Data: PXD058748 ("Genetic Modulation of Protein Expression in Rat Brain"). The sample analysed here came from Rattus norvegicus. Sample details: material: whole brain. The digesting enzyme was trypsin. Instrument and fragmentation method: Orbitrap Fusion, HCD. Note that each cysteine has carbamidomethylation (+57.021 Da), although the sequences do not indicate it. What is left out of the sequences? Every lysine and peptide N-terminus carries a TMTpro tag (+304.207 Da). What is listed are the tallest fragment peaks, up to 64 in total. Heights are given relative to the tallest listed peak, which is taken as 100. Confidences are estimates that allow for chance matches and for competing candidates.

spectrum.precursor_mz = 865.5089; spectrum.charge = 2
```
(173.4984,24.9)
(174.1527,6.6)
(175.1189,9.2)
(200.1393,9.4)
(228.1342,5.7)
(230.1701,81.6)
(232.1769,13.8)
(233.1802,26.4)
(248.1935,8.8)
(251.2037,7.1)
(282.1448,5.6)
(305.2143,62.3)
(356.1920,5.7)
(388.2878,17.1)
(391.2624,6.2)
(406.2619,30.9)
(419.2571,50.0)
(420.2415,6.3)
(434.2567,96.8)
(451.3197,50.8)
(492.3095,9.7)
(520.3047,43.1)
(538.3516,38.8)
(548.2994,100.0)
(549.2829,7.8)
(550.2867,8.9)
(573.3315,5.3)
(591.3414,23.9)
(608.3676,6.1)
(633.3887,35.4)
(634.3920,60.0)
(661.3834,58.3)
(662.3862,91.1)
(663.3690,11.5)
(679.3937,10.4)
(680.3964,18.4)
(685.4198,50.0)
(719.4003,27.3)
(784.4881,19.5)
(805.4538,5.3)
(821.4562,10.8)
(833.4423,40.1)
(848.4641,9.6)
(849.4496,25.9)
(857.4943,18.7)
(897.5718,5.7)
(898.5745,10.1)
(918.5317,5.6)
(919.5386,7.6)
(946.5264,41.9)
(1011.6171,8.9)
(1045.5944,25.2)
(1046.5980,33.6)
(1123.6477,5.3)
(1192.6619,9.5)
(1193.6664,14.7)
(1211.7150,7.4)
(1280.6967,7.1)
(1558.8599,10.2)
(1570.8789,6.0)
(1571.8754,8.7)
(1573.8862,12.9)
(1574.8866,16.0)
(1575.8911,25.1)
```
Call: NTAQNLVFSK
Reliability: confident
Formula: C65[13C]14H130N16[15N]4O22
Calculated mass: 1729.0020 Da
Mass error: +0.7 ppm
Explained intensity: 35%
Bond coverage: 9 of 9
Neutral mass: 1729.003 Da
Matched peaks: 305.21 whole tag; 356.19 internal-QNL; 391.26 a(1); 419.26 b(1); 451.32 y(1); 492.31 a(2); 520.30 b(2); 538.35 y(2); 573.33 b(3)-H2O; 591.34 b(3); 685.42 y(3); 719.40 b(4); 784.49 y(4); 805.45 a(5); 833.44 b(5); 897.57 y(5); 918.53 a(6); 946.53 b(6); 1011.62 y(6); 1045.59 b(7); 1192.66 b(8)